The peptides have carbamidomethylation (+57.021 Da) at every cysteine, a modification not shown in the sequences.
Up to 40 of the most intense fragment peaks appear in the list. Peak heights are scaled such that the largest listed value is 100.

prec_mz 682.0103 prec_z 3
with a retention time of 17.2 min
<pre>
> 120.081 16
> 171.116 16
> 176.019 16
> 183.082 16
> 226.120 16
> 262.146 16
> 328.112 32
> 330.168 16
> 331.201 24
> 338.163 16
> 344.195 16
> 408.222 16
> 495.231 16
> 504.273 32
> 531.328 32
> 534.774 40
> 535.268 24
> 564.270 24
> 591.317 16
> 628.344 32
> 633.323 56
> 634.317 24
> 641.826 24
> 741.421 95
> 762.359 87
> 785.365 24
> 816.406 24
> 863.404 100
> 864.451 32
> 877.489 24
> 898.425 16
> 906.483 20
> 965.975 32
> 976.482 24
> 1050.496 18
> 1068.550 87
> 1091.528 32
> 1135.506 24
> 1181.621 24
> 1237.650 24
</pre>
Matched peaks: 504.273 is y4; 633.323 is y5; 762.359 is y6; 863.404 is y7; 976.482 is y8; 1091.528 is y9; 965.975 is y17++; 171.116 is b2; 741.421 is b7; 1068.550 is b10; 534.774 is b10++; 1181.621 is b11; 591.317 is b11++; 641.826 is b12++; 330.168 is int(DLT); 344.195 is int(NKT)
Interpretation: LGINKTNPDDLTEEEISR - almost certain
Calculated monoisotopic mass: 2043.0120 Da
Matched intensity: 57%
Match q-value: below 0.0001
Order taken from the database: I3-N7, P8-D9, E15-R18

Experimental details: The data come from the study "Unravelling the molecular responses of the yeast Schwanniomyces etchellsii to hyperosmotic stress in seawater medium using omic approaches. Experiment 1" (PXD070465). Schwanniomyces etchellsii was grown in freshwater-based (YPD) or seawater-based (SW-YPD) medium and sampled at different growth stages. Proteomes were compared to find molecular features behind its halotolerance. Experimental condition: organism: Schwanniomyces etchellsii; strain: CECT 11406; material: yeast cells. Proteins were cut into peptides with trypsin. The spectra were recorded on TripleTOF 6600+.